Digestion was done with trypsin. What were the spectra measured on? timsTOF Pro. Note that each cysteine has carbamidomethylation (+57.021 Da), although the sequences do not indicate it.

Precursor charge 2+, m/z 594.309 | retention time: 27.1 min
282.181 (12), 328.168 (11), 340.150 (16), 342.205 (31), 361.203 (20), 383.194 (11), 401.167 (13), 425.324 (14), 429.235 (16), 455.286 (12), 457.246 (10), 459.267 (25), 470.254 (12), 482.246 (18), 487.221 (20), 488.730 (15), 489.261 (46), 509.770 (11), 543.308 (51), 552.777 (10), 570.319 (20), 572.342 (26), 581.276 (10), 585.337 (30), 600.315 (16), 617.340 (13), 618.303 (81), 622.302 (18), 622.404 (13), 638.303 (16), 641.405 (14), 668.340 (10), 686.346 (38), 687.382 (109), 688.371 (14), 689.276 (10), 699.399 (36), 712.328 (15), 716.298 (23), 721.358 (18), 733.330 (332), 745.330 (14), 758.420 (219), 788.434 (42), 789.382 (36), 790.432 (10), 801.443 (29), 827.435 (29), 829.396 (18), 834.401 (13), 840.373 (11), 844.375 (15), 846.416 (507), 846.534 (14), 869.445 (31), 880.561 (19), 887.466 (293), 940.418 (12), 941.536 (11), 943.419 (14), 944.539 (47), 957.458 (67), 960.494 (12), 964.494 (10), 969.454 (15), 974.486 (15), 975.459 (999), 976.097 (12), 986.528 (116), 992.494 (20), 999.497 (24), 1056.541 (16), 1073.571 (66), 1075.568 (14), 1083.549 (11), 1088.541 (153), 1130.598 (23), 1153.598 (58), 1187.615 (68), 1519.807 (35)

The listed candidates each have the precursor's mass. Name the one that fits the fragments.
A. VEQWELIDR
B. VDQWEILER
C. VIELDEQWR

C, i.e. VIELDEQWR. Tally of matched b and y ions: 1 for A, 1 for B and 10 for C.

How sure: 99%
Annotation:
b3 342.205
y2 361.203
b4 455.286
y3 489.261
b5 570.319
y4 618.303
y5-NH3 716.298
y5 733.330
y6-NH3 829.396
y6 846.416
y7-H2O 957.458
y7 975.459
y8 1088.541
p 1187.615